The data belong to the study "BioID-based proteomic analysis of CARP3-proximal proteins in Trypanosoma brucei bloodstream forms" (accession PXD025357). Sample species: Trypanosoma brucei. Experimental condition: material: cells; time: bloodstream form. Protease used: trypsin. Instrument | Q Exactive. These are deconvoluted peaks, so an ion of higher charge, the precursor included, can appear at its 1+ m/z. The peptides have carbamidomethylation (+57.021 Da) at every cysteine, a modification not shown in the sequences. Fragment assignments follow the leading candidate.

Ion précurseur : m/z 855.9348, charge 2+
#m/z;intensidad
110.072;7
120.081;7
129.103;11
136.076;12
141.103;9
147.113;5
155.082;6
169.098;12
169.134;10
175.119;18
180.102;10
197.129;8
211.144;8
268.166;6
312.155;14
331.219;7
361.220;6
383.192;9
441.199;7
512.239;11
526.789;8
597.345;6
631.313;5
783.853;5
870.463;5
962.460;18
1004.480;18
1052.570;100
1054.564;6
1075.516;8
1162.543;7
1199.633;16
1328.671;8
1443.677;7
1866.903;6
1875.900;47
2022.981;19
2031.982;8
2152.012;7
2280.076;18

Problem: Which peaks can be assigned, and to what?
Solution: y1+ +R at 175.119; y3+ +VS at 361.220; y5+ +HV at 597.345; y9+ at 1052.570; y9++ at 526.789; y10+ +F at 1199.633; y11+ +E at 1328.671; b2+ +AP at 169.098; b3+ +V at 268.166; b4+ +D at 383.192; b5+ +E at 512.239; a2+ at 141.103; PV-CO internal at 169.134; PV internal at 197.129; PVD internal at 312.155; PVDE internal at 441.199; immonium H at 110.072; immonium F at 120.081

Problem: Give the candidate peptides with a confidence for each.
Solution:
#1 APVDEFPVCVHVVSR | high

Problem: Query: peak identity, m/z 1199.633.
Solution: m/z 1199.633 is y10+: the last 10 residues (FPVCVHVVSR), charge 1+.